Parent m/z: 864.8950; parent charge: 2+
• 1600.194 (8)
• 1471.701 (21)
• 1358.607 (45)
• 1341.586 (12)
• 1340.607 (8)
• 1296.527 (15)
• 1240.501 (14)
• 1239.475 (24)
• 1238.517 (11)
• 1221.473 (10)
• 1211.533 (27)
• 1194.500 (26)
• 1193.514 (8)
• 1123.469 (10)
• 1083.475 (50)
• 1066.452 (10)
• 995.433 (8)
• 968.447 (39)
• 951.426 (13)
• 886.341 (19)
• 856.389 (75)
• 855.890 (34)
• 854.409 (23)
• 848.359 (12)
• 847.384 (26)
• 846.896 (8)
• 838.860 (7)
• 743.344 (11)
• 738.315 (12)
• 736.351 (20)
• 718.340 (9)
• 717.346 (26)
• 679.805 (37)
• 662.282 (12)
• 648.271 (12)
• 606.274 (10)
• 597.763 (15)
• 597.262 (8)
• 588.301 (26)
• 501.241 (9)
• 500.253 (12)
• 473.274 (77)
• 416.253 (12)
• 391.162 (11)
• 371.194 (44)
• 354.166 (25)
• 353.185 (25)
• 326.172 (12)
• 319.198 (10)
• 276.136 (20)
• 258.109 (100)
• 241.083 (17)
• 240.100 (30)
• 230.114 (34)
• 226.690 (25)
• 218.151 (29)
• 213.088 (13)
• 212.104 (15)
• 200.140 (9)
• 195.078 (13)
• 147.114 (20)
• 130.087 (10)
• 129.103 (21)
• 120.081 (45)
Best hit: QEIFQDNHEDGPTAK, probability 0.99
Modifications: none
Monoisotopic mass: 1727.7751 Da
Intensity explained: 82%
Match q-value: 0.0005
Neutral mass: 1727.775 Da
Order taken from the database: Q1-E2
Peaks accounted for:
* 258.109 = b_2
* 473.274 = y_5
* 856.389 = p-NH3++
* 1083.475 = y_10
* 1358.607 = y_12
* 120.081 = F immonium
* 371.194 = b_3
* 968.447 = y_9
* 679.805 = y_12++
* 855.890 = p-H2O++
* 230.114 = a_2
* 240.100 = b_2-H2O
* 218.151 = y_2
* 1211.533 = y_11
* 588.301 = y_6
* 1194.500 = y_11-NH3
* 717.346 = y_7
* 354.166 = b_3-NH3
* 353.185 = b_3-H2O
* 854.409 = y_8
* 1471.701 = y_13
* 129.103 = y_1-H2O
* 147.114 = y_1
* 276.136 = int FQ
* 736.351 = y_13++
* 241.083 = b_2-NH3
* 597.763 = y_11-NH3++
* 1296.527 = b_11-NH3
* 951.426 = y_9-NH3
* 1341.586 = y_12-NH3
* 500.253 = b_4-H2O
* 416.253 = y_4
* 648.271 = b_11-H2O++
* 743.344 = b_6-H2O
* 391.162 = int FQD
* 1238.517 = b_10-H2O
* 606.274 = y_11++
* 1066.452 = y_10-NH3
* 130.087 = y_1-NH3
* 319.198 = y_3
* 501.241 = b_4-NH3
* 200.140 = y_2-H2O
* 995.433 = b_8-NH3
* 1340.607 = y_12-H2O
* 597.262 = y_11-H2O++
* 1193.514 = y_11-H2O

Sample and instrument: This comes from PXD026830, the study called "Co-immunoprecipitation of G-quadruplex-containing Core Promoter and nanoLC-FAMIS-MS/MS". This sample is of Homo sapiens origin. Sample details: strain: HEK293T; material: nuclear extract; extract: pull-down with biotinylated G4-containing core promoter DNA; treatment: vehicle (DMSO). Proteins were digested with trypsin. Instrument = Orbitrap Exploris 480; fragmentation = HCD.